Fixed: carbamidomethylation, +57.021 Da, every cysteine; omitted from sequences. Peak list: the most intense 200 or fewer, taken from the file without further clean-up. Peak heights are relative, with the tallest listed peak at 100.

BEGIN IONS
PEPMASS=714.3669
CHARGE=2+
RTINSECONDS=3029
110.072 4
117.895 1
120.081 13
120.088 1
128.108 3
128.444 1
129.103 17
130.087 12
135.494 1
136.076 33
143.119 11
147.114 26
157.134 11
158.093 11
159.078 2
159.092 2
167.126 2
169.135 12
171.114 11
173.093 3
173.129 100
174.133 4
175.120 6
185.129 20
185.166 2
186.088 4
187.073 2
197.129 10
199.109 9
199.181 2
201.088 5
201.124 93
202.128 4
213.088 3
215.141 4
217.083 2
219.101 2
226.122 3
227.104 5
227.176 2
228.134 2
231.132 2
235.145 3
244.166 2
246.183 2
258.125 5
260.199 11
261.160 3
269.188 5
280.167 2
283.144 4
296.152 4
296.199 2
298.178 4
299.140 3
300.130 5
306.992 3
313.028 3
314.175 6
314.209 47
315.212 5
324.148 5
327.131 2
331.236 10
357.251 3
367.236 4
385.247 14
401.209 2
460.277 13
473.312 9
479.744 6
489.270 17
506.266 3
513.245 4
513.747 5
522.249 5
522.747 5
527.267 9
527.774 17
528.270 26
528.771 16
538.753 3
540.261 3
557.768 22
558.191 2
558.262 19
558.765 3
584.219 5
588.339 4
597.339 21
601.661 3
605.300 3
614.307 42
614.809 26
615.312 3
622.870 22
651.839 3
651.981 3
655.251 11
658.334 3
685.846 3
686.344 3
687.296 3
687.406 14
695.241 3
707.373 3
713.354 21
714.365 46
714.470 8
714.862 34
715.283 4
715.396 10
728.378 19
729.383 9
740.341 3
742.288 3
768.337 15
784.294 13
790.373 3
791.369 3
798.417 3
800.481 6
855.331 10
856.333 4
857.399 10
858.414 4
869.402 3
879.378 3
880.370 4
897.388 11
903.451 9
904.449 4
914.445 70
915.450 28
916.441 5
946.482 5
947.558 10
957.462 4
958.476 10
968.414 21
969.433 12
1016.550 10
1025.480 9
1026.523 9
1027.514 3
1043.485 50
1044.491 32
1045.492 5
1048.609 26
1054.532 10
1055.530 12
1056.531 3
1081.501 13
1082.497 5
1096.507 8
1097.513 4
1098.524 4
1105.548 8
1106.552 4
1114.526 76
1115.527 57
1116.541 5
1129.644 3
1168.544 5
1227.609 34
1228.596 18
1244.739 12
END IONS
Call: SIIAEGEMHEAIK 99%
Mods: none
Calculated monoisotopic mass: 1426.7126 Da
Mass error: +4.6 ppm
Explained intensity: 57%
Bond coverage: 10 of 12
Source protein: Importin-5 (IPO5, O00410)
Residues: 1040-1052
Taxon: Homo sapiens
Peak identities:
147.114,y1
260.199,y2
331.236,y3
460.277,y4
597.339,y5
728.378,y6
914.445,y8
1043.485,y9
522.249,y9²⁺
1114.526,y10
557.768,y10²⁺
1227.609,y11
614.307,y11²⁺
201.124,b2
314.209,b3
385.247,b4
1168.544,b11
129.103,y1-H2O
130.087,y1-NH3
1025.480,y9-H2O
513.245,y9-H2O²⁺
1096.507,y10-H2O
605.300,y11-H2O²⁺
296.199,b3-H2O
367.236,b4-H2O
173.129,a2
357.251,a4
714.365,precursor²⁺
157.134,int. IA-CO
159.078,int. EG-CO
173.093,int. AE-CO
185.129,int. IA
187.073,int. EG
199.181,int. II-CO
201.088,int. AE
227.176,int. II
314.175,int. IAE
110.072,imm H
174.133,a2 13C
202.128,b2 13C
315.212,b3 13C
513.747,y9-H2O²⁺ 13C
522.747,y9²⁺ 13C
614.809,y11²⁺ 13C
615.312,y11²⁺ 13C2
714.862,precursor²⁺ 13C
729.383,y6 13C
915.450,y8 13C
1044.491,y9 13C
1045.492,y9 13C2
1097.513,y10-H2O 13C
1098.524,y10-H2O 13C2
1115.527,y10 13C

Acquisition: The sample comes from Homo sapiens. Fragmentation was carried out by HCD.